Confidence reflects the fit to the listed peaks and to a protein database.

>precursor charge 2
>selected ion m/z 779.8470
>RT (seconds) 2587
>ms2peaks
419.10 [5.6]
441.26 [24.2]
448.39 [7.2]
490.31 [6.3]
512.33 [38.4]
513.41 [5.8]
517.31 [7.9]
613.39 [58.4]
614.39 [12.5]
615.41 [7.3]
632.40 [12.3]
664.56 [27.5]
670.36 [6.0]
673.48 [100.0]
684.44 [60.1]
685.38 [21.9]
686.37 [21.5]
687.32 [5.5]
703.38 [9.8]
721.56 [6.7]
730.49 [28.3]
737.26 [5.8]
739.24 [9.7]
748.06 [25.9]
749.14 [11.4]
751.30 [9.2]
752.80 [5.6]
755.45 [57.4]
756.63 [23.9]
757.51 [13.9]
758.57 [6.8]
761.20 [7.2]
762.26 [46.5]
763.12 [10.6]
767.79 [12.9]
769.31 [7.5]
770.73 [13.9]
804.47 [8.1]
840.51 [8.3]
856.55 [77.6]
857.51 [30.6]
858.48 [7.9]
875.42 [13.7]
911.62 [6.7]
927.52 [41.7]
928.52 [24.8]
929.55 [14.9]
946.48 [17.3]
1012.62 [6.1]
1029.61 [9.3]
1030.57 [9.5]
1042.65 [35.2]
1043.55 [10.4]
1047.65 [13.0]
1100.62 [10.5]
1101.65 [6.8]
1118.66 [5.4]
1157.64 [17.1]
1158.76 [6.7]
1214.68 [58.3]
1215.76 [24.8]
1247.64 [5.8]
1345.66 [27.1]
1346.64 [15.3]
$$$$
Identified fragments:
y3 441.26
y4 512.33
y5 613.39
y6 684.44
y7 755.45
y8 856.55
y9 927.52
y10 1042.65
y11 1157.64
y12 1214.68
y13 1345.66
y13^2+ 673.48
y14^2+ 730.49
b5 517.31
b6 632.40
b7 703.38
b8 804.47
b9 875.42
b10 946.48
b11 1047.65
b12 1118.66
y13-H2O^2+ 664.56
y14-H2O^2+ 721.56
b11-NH3 1030.57
b12-H2O 1100.62
b13-H2O 1247.64
precursor-H2O^2+ 770.73
y4 iso1 513.41
y7 iso1 756.63
y8 iso1 857.51
y9 iso1 928.52
y10 iso1 1043.55
y11 iso1 1158.76
y12 iso1 1215.76
y13 iso1 1346.64
Best hit: VNMGDDATAATAFM(ox)K 99%
Modified residues: oxidation on M14; Monoisotopic mass: 1557.6803 Da; Mass error: -0.6 ppm; Matched intensity: 74%; Bonds covered: 12 of 14; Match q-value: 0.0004; From protein: Listeria/Bacterioides repeat-containing protein (SAMN02745229_03511, A0A1M6DFM6); Position in protein: 1489-1503; Species: Butyrivibrio fibrisolvens; Neutral mass: 1557.679 Da; Residues whose order the peaks leave open: F13-K15

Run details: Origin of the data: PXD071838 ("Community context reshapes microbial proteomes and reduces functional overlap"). Seven gut bacterial species were grown in YCFA medium with wheat straw fiber or fructose as single cultures, pairwise cultures and four-member consortia to test how community partners reshape each species' proteome. Cell pellets and culture supernatants were profiled by GeLC-MS/MS or fractionated shotgun proteomics. Proteins were proteolysed with trypsin. How were the ions fragmented? By CID. Fragment masses are of low resolution, good to about 0.5 m/z.